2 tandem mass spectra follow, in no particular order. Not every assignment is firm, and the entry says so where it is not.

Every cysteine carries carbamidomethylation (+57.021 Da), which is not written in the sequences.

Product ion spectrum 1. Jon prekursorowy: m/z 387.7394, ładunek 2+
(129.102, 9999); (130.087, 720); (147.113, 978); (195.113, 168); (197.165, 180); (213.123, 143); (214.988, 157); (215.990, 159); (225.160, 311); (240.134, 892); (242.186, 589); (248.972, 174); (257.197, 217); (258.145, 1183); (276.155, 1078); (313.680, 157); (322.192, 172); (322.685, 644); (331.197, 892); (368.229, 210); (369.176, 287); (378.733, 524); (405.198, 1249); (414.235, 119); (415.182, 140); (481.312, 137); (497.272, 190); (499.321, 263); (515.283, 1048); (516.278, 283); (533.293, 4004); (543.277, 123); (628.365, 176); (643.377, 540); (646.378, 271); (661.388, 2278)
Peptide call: IKSGLEK (60%)
Ion assignments:
(129.102, 9999) y1-H2O; (130.087, 720) y1-NH3; (147.113, 978) y1; (195.113, 168) unknown; (197.165, 180) unknown; (213.123, 143) unknown; (214.988, 157) unknown; (215.990, 159) unknown; (225.160, 311) b2-NH3; (240.134, 892) unknown; (242.186, 589) b2; (248.972, 174) unknown; (257.197, 217) unknown; (258.145, 1183) y2-H2O; (276.155, 1078) y2; (313.680, 157) unknown; (322.192, 172) y6-H2O++; (322.685, 644) y6-NH3++; (331.197, 892) y6++; (368.229, 210) b4-H2O; (369.176, 287) unknown; (378.733, 524) precursor-H2O++; (405.198, 1249) unknown; (414.235, 119) unknown; (415.182, 140) unknown; (481.312, 137) b5-H2O; (497.272, 190) unknown; (499.321, 263) b5; (515.283, 1048) y5-H2O; (516.278, 283) unknown; (533.293, 4004) y5; (543.277, 123) unknown; (628.365, 176) b6; (643.377, 540) y6-H2O; (646.378, 271) unknown; (661.388, 2278) y6

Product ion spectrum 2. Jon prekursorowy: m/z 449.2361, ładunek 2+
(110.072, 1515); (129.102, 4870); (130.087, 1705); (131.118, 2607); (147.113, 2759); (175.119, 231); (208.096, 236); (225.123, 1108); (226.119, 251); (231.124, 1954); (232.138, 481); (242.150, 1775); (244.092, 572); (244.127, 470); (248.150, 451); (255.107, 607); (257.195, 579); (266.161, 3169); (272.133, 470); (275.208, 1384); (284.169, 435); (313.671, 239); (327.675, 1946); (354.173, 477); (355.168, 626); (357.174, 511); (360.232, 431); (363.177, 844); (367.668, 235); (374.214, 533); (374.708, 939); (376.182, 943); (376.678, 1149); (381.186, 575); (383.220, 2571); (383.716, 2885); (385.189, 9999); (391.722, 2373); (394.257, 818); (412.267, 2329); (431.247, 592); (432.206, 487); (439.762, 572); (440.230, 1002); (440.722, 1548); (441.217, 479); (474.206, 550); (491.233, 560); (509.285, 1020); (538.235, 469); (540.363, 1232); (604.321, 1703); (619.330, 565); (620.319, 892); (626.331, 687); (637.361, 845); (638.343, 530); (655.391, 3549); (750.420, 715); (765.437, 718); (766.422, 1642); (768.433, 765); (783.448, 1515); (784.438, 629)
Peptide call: DRHEGRK (80%)
Ion assignments:
(110.072, 1515) imm(H); (129.102, 4870) y1-H2O; (130.087, 1705) y1-NH3; (131.118, 2607) unknown; (147.113, 2759) y1; (175.119, 231) unknown; (208.096, 236) unknown; (225.123, 1108) unknown; (226.119, 251) unknown; (231.124, 1954) unknown; (232.138, 481) unknown; (242.150, 1775) unknown; (244.092, 572) unknown; (244.127, 470) unknown; (248.150, 451) unknown; (255.107, 607) b2-NH3; (257.195, 579) unknown; (266.161, 3169) unknown; (272.133, 470) b2; (275.208, 1384) unknown; (284.169, 435) unknown; (313.671, 239) y5++; (327.675, 1946) unknown; (354.173, 477) unknown; (355.168, 626) unknown; (357.174, 511) unknown; (360.232, 431) y3; (363.177, 844) unknown; (367.668, 235) b6-NH3++; (374.214, 533) unknown; (374.708, 939) unknown; (376.182, 943) b6++; (376.678, 1149) unknown; (381.186, 575) unknown; (383.220, 2571) unknown; (383.716, 2885) unknown; (385.189, 9999) unknown; (391.722, 2373) y6++; (394.257, 818) unknown; (412.267, 2329) unknown; (431.247, 592) unknown; (432.206, 487) unknown; (439.762, 572) unknown; (440.230, 1002) precursor-H2O++; (440.722, 1548) precursor-NH3++; (441.217, 479) unknown; (474.206, 550) unknown; (491.233, 560) unknown; (509.285, 1020) unknown; (538.235, 469) b4; (540.363, 1232) unknown; (604.321, 1703) unknown; (619.330, 565) unknown; (620.319, 892) unknown; (626.331, 687) y5; (637.361, 845) unknown; (638.343, 530) unknown; (655.391, 3549) unknown; (750.420, 715) unknown; (765.437, 718) unknown; (766.422, 1642) unknown; (768.433, 765) unknown; (783.448, 1515) unknown; (784.438, 629) unknown
Apparently also in the isolation window: IQDKHKK, charge 2, m/z 448.77; its peaks: b2 242.150, y2 275.208, b3 357.174, y3 412.267, y4 540.363, y5 655.391, b6 750.420, y6 783.448

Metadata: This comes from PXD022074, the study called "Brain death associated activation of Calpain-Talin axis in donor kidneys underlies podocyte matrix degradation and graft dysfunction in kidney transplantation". Source species: Homo sapiens. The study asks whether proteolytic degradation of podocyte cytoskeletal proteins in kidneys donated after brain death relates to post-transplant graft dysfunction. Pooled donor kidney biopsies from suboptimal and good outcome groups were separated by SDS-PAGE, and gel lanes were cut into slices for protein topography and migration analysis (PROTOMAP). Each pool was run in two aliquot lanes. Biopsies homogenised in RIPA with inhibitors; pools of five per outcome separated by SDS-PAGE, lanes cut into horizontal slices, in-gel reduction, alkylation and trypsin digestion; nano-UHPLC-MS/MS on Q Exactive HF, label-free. The digest was prepared with trypsin. The measurements were made on Q Exactive HF.